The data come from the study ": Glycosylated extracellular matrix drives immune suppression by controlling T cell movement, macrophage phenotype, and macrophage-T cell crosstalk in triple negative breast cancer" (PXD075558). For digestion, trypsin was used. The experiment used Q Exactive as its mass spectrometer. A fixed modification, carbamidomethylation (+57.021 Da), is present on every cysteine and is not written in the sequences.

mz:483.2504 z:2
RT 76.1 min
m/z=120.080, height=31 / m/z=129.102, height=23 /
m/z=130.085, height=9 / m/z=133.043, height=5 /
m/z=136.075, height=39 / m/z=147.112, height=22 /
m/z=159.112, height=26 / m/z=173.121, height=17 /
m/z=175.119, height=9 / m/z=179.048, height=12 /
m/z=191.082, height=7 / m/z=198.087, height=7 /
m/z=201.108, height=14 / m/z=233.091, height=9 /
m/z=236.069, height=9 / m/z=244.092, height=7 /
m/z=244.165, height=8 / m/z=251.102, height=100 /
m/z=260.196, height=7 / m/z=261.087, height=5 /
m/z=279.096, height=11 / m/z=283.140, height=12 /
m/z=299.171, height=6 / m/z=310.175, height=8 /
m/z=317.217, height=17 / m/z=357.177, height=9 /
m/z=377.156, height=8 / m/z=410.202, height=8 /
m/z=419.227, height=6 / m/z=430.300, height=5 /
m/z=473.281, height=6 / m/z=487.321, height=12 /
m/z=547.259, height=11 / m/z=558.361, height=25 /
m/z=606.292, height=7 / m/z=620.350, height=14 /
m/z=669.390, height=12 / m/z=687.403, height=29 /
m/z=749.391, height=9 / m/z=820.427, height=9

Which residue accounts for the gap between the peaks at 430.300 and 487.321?
The residue mass of glycine (G) is 57.021, which matches the gap of 57.021.

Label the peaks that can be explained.
y1 +K = 147.112, y2 +L = 260.196, y3 +G = 317.217, y4 +L = 430.300, y5 +G = 487.321, y5++ = 244.165, y6 +A = 558.361, y7 +E = 687.403, b2 +DY = 279.096, y1-H2O = 129.102, y1-NH3 = 130.085, y7-H2O = 669.390, b2-H2O = 261.087, a2 = 251.102, int AGLG = 299.171, Imm-Y = 136.075

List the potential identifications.
DYEAGLGLK
Probability: 99%